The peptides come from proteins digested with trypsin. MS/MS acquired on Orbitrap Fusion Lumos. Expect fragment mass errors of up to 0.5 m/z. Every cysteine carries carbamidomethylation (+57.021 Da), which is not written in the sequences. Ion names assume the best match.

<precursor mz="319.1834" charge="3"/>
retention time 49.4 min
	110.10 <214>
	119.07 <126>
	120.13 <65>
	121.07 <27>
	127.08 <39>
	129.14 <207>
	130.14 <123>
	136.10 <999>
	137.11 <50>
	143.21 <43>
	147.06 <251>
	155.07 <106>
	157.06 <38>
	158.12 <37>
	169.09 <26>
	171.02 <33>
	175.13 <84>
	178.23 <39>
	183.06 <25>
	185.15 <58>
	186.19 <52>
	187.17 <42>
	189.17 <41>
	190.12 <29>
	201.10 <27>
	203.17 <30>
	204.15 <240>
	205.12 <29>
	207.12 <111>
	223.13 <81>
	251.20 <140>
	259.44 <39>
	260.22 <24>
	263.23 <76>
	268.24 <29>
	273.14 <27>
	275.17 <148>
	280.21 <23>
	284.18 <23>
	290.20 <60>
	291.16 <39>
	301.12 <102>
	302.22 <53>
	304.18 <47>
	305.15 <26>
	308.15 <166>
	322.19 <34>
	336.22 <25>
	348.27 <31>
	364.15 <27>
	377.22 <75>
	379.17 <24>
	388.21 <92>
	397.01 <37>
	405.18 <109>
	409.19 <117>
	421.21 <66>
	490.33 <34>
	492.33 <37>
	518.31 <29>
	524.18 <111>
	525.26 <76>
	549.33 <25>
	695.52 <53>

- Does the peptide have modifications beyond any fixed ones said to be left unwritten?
  None to report.

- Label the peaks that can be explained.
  [(110.10, "immonium H"), (136.10, "immonium Y"), (147.06, "y1+"), (204.15, "y2+"), (207.12, "b4-H2O++"), (263.23, "y5++"), (275.17, "y3+"), (348.27, "y7++"), (388.21, "y4+"), (405.18, "b8++")]

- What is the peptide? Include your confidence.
  YPGLHLAGK, 0.99

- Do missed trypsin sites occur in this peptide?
  The peptide contains none.